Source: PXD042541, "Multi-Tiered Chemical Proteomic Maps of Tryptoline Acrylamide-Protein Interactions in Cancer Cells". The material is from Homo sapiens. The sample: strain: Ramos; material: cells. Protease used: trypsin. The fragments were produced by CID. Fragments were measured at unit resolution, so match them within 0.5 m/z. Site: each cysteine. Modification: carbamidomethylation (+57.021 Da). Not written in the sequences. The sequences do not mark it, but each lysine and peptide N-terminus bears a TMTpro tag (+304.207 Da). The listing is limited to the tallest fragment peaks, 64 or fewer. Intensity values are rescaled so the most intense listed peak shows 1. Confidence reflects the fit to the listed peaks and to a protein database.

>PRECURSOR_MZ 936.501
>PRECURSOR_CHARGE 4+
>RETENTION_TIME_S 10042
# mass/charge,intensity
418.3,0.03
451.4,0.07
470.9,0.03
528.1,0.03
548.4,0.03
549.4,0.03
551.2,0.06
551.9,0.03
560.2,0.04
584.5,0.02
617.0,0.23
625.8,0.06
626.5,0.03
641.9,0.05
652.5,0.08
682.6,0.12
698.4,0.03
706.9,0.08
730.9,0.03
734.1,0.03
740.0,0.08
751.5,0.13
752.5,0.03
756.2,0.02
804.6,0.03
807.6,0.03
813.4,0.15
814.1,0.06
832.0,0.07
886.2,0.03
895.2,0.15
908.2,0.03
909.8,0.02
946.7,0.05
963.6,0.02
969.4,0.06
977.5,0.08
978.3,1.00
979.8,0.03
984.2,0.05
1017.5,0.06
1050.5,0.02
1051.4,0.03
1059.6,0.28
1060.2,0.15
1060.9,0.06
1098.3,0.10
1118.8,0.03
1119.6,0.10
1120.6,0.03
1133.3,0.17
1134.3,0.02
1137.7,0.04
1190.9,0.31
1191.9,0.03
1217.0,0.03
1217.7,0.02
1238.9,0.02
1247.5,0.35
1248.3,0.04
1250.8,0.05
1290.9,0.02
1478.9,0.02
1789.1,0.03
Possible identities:
* LMSDPDSSIIDFYPEDFAIDLNGKK - 99%
Mods: only the fixed ones; Calculated mass: 3741.9633 Da; Backbone bonds with an ion: 18 of 24; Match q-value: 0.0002; From protein: 5'-3' exoribonuclease 2 (XRN2, Q9H0D6); Taxon: Homo sapiens; Observed mass: 3741.975 Da; Stretches of unproven order: S3-D4, P5-D6, P14-D16, L21-N22, G23-K24
Ions assigned: 978.3 is y12++, 1247.5 is y16++, 1190.9 is y15++, 1059.6 is y13++, 617.0 is b9-H2O++, 1133.3 is y14++, 813.4 is b12++, 895.2 is b13++, 751.5 is b4, 682.6 is b10++, 1119.6 is b8-H2O, 652.5 is y12+++, 740.0 is b11++, 451.4 is y1, 641.9 is y6++, 1250.8 is b9, 1137.7 is b8, 549.4 is b2, 1120.6 is b8-H2O isotope, 804.6 is b12-H2O++, 418.3 is b1, 698.4 is y7++, 470.9 is y3++, 807.6 is y9++, 734.1 is y8++, 752.5 is b4 isotope, 1050.5 is b7, 584.5 is y5++, 1478.9 is b11, 963.6 is b6